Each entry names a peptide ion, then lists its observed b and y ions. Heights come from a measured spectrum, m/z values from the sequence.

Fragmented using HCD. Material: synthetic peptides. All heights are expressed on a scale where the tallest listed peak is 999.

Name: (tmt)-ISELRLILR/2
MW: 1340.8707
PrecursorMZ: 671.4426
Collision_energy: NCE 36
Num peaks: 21
175.119 999 y1+
288.203 80 y2+
343.254 350 b1+
392.282 80 y6++
401.287 40 y3+
414.761 80 b5++
430.286 90 b2+
471.303 40 b6++
500.319 40 y8++
514.371 170 y4+
527.845 160 b7++
559.329 420 b3+
584.387 270 b8++
670.472 60 y5+
783.556 210 y6+
828.514 70 b5+
912.599 30 y7+
941.598 50 b6+
999.631 240 y8+
1054.682 160 b7+
1167.766 629 b8+

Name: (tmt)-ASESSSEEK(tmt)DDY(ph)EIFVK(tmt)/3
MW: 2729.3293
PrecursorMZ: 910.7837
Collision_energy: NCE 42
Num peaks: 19
301.207 330 b1+
376.276 999 y1+
388.239 160 b2+
475.344 320 y2+
517.282 230 b3+
604.314 150 b4+
622.413 350 y3+
691.346 80 b5+
697.364 90 b9++
735.497 90 y4+
754.878 160 b10++
778.378 80 b6+
812.391 230 b11++
864.539 40 y5+
907.421 150 b7+
933.906 40 b12++
998.427 140 b13++
1036.463 100 b8+
1107.569 70 y6+

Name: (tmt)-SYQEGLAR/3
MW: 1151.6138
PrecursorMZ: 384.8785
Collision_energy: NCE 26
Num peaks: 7
175.119 290 y1+
246.156 170 y2+
416.262 639 y4+
480.266 999 b2+
545.304 420 y5+
608.324 60 b3+
673.363 110 y6+

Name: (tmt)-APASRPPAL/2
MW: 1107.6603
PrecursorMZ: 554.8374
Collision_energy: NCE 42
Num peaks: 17
132.102 20 y1+
203.139 20 y2+
300.192 320 y3+
301.207 699 b1+
356.719 160 b5++
397.245 999 y4+
404.737 20 y8++
405.245 20 b6++
469.297 280 b3+
489.290 10 b8++
553.346 30 y5+
556.329 140 b4+
640.378 50 y6+
711.415 60 y7+
712.430 60 b5+
808.468 509 y8+
809.483 220 b6+

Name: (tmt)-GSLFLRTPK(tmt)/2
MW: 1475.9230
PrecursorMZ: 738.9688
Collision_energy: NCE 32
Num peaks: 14
287.192 111 b1+
374.224 222 b2+
376.276 555 y1+
452.284 222 b6++
473.328 999 y2+
487.308 222 b3+
502.808 111 b7++
574.376 444 y3+
634.376 222 b4+
747.460 333 b5+
903.561 222 b6+
990.630 222 y6+
1004.609 222 b7+
1103.714 111 y7+

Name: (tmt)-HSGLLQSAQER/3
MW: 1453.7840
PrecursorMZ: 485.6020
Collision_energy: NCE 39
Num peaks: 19
175.119 300 y1+
184.118 30 b1++
227.634 90 b2++
256.145 370 b3++
304.162 100 y2+
312.687 210 b4++
367.229 200 b1+
369.229 50 b5++
432.220 130 y3+
454.261 120 b2+
476.774 10 b7++
503.257 220 y4+
511.283 949 b3+
512.293 170 b8++
590.289 859 y5+
624.367 999 b4+
718.348 529 y6+
737.451 180 b5+
831.432 130 y7+